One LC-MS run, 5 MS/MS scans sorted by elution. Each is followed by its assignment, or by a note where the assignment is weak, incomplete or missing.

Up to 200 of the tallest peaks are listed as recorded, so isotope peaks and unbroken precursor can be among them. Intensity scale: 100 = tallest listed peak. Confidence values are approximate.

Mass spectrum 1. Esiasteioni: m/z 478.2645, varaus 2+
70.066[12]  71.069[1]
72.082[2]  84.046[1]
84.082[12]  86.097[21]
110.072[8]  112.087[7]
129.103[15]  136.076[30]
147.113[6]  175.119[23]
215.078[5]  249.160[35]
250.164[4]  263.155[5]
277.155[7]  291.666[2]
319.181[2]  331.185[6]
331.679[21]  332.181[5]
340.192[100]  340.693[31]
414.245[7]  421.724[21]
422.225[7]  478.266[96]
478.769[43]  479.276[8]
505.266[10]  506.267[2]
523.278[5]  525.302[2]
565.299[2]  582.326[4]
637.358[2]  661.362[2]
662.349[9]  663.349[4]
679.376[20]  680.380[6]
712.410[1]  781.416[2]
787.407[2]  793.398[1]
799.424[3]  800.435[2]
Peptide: IYPGHGRR
Certainty: 85%
Theoretical neutral mass: 954.5148 Da
Matched peaks: 70.07: imm P, 71.07: imm P iso1, 86.10: imm L/I, 110.07: imm H, 112.09: imm R-NH3, 136.08: imm Y, 175.12: y1, 249.16: a2, 250.16: a2 iso1, 263.16: y4++, 277.16: b2, 291.67: y5++, 331.68: y6-NH3++, 332.18: y6-NH3++ iso1, 340.19: y6++, 340.69: y6++ iso1, 421.72: y7++, 422.23: y7++ iso1, 478.27: precursor++, 478.77: precursor++ iso1, 505.27: int. PGHGR, 506.27: int. PGHGR iso1, 525.30: y4, 565.30: y5-NH3, 582.33: y5, 662.35: y6-NH3, 663.35: y6-NH3 iso1, 679.38: y6, 680.38: y6 iso1, 781.42: b7

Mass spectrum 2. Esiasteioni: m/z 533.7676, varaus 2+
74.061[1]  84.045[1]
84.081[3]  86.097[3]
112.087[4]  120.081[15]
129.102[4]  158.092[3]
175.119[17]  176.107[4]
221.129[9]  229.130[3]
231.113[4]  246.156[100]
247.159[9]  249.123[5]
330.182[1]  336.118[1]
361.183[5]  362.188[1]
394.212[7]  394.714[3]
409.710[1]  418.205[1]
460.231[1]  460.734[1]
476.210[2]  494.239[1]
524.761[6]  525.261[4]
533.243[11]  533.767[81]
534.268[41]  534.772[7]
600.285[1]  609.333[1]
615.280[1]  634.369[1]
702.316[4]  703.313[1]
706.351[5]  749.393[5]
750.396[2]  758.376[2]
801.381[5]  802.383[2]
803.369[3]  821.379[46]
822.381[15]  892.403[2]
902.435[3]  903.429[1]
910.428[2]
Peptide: unassigned

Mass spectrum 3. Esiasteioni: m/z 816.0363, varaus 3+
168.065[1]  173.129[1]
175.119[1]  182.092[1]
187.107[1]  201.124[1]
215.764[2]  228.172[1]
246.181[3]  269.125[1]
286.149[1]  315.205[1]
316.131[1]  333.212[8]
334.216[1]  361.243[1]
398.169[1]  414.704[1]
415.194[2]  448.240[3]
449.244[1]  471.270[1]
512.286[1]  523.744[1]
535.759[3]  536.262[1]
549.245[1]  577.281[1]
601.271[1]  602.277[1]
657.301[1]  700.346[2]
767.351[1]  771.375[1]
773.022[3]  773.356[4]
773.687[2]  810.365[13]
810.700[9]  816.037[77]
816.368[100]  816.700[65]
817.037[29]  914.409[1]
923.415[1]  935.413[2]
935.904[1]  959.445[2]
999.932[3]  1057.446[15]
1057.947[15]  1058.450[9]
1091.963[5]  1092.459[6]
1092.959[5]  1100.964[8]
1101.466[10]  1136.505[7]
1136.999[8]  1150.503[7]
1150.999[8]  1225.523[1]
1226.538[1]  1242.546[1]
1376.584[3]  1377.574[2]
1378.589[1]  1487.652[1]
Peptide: unassigned

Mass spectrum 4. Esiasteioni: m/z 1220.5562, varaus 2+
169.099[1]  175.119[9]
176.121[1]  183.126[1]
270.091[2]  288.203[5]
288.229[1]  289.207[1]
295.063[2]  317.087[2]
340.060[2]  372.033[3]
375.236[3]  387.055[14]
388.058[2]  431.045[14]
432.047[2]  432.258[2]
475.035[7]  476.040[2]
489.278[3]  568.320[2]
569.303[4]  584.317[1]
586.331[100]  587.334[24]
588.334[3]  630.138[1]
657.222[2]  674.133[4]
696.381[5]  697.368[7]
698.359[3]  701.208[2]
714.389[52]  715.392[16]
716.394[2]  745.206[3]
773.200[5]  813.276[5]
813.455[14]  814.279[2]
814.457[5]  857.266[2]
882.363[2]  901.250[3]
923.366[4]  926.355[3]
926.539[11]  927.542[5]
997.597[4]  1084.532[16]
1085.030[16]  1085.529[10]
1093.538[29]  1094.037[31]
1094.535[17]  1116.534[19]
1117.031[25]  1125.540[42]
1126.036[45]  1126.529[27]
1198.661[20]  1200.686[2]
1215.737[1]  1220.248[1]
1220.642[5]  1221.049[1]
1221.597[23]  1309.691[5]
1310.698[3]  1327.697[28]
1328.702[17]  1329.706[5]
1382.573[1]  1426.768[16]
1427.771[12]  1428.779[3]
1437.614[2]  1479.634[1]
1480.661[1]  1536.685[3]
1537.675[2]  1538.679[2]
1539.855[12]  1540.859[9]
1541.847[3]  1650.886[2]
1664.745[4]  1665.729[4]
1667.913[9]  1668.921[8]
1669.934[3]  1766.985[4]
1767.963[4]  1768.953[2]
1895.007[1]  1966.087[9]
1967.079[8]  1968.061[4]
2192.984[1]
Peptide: no confident match

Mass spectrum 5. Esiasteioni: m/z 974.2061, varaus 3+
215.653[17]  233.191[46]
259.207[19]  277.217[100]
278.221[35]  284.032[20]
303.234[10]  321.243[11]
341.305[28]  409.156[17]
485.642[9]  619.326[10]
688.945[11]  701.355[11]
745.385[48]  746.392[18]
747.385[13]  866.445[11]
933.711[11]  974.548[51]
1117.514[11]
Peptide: no confident match

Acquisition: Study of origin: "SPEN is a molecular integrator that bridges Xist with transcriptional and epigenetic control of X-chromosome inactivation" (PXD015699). The sample derives from Mus musculus. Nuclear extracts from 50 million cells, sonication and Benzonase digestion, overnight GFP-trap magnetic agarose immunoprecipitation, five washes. Experimental condition: material: nuclear extract; extract: GFP-trap immunoprecipitate. The protease used was trypsin. Fragment spectra were generated by HCD and measured on Q Exactive HF-X.